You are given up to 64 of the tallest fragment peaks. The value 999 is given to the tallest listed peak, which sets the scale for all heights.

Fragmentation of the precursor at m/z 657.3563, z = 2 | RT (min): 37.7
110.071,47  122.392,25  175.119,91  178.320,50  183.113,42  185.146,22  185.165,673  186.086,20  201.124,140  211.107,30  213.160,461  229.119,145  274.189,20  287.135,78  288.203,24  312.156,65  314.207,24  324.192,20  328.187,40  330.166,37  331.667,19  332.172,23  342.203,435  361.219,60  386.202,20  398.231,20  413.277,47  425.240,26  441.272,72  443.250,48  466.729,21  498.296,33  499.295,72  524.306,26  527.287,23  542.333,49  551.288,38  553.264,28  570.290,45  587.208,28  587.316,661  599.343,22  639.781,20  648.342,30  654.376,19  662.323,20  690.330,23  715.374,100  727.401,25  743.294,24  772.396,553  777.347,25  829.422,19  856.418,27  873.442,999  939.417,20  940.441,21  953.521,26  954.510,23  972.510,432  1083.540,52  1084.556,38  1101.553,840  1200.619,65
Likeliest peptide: IVEVTGQPESVR
Confidence: 99%
Molecular formula: C56H96N16O20 | Theoretical neutral mass: 1312.6987 Da | Mass error: -0.5 ppm | Share of listed intensity explained: 88% | Bond coverage: 10 of 11 | Measured neutral mass: 1312.698 Da
Assignments: 175.119 is y1, 183.113 is internal-VT-H2O, 185.165 is a2, 186.086 is internal-GQ, 201.124 is internal-VT, 211.107 is internal-VE-H2O, 213.160 is b2, 229.119 is internal-VE, 274.189 is y2, 287.135 is internal-TGQ, 312.156 is internal-EVT-H2O, 314.207 is a3, 324.192 is b3-H2O, 328.187 is internal-VEV, 330.166 is internal-EVT, 342.203 is b3, 361.219 is y3, 386.202 is internal-VTGQ, 413.277 is a4, 441.272 is b4, 524.306 is b5-H2O, 570.290 is y5-NH3, 587.316 is y5, 599.343 is b6, 715.374 is y6, 727.401 is b7, 772.396 is y7, 856.418 is y8-NH3, 873.442 is y8, 954.510 is y9-H2O, 972.510 is y9, 1083.540 is y10-H2O, 1101.553 is y10, 1200.619 is y11

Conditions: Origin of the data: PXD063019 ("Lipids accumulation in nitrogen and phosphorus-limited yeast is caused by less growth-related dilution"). Species listed for the study: Yarrowia lipolytica and Rhodotorula toruloides. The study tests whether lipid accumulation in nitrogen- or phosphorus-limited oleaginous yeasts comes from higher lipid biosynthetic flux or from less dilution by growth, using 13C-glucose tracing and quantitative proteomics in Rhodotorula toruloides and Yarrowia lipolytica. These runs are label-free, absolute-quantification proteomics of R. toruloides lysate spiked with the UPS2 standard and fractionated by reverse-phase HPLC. Sample conditions: strain: IFO0880; material: cells; method: label-free data-dependent acquisition, Orbitrap Fusion Lumos. enzyme=trypsin. Peptide fragmentation: HCD.